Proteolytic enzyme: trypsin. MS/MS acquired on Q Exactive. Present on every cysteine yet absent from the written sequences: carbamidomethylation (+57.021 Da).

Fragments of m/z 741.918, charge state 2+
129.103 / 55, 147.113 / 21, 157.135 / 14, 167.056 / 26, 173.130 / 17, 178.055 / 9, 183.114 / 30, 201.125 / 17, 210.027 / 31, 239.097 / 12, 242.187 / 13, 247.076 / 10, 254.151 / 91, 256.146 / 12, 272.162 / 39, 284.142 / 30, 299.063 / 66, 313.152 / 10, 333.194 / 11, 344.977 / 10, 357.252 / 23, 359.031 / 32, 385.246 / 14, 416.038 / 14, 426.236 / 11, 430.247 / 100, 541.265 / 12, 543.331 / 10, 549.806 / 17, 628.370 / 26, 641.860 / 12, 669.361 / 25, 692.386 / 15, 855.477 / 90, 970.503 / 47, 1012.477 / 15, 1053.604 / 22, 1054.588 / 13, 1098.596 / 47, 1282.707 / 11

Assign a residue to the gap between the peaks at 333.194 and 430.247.
The observed gap, 97.053, agrees with the residue mass of proline (P), 97.053.

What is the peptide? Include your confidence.
VTAIKDPSQLPWK (0.99)

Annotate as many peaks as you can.
147.113 y1
333.194 y2
430.247 y3
543.331 y4
855.477 y7
970.503 y8
1098.596 y9
549.806 y9++
641.860 y11++
692.386 y12++
201.125 b2
272.162 b3
385.246 b4
628.370 b6
1053.604 b10
129.103 y1-H2O
183.114 b2-H2O
254.151 b3-H2O
173.130 a2
357.252 a4
242.187 internal IK
256.146 internal PW-CO
284.142 internal PW
313.152 internal PSQ
426.236 internal PSQL

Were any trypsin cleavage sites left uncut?
1 altogether: after K5.